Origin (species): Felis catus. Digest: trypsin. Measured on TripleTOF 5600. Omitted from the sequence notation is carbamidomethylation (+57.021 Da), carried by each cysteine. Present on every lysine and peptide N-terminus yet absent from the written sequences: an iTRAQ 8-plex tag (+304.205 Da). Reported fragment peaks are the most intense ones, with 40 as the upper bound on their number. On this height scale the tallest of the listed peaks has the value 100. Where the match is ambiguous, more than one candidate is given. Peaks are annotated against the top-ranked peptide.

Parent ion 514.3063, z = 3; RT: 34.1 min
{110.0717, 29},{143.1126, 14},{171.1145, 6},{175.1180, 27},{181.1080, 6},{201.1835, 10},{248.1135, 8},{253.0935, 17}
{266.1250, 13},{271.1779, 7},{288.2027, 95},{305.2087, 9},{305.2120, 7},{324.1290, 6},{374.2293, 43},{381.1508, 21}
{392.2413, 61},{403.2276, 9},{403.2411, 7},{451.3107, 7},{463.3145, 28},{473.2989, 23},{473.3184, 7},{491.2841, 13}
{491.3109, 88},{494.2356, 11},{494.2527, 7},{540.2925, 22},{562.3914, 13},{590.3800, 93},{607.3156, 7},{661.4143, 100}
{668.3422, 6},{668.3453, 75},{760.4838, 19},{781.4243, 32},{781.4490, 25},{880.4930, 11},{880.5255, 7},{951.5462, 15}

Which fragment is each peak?
175.1180 (y1), 288.2027 (y2), 403.2276 (y3), 540.2925 (y4), 668.3453 (y6), 781.4243 (y7), 880.4930 (y8), 951.5462 (y9), 392.2413 (b1), 491.3109 (b2), 590.3800 (b3), 661.4143 (b4), 760.4838 (b5), 271.1779 (y2-NH3), 473.2989 (b2-H2O), 463.3145 (a2), 562.3914 (a3), 253.0935 (internal HD), 266.1250 (internal GAH), 324.1290 (internal AHD), 381.1508 (internal GAHD), 110.0717 (immonium H), 305.2120 (cleaved tag)

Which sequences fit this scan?
* SVVAVLGAHDLR (confidence 99%)